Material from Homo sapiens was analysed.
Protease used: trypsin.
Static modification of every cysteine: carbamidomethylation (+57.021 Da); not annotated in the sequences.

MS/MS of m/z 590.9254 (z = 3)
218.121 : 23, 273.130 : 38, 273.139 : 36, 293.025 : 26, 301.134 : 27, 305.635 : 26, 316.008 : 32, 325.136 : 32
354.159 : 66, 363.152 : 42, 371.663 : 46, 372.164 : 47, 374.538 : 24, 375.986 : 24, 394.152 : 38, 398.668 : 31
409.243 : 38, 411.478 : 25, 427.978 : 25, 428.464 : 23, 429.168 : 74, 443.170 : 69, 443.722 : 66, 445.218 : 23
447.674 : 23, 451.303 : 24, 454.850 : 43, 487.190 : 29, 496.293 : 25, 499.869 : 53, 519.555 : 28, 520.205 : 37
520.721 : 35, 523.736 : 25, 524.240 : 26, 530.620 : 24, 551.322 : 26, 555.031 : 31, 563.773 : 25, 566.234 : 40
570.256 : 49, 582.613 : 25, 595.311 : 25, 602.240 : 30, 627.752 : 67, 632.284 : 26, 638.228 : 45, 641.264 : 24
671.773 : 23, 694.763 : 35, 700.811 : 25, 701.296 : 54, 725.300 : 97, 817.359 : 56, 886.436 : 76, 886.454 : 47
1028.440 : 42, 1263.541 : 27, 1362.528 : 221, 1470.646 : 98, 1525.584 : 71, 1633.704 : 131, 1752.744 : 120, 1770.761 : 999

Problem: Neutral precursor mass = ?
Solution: First m/z − 1.00728, then × 3: 1769.754 Da.

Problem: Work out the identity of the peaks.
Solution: y3 409.243, y5 595.311, y8 886.436, y8^2 443.722, y9^2 523.736, y13 1470.646, y14 1633.704, y14^2 817.359, b2 301.134, b3 372.164, b5^2 305.635, b6 725.300, b6^2 363.152, b7^2 443.170, b9^2 520.205, b12 1362.528, b13 1525.584, b3-H2O 354.159, a2 273.139, precursor 1770.761, internal-HADY 487.190, internal-PGHADY 641.264, y9^2 isotope 524.240

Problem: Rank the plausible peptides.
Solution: {"HYAHTDCPGHADYVK": "99%"}

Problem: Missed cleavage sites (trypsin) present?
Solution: No missed sites.

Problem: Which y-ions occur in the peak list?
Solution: y3, y5, y8, y9, y13 and y14.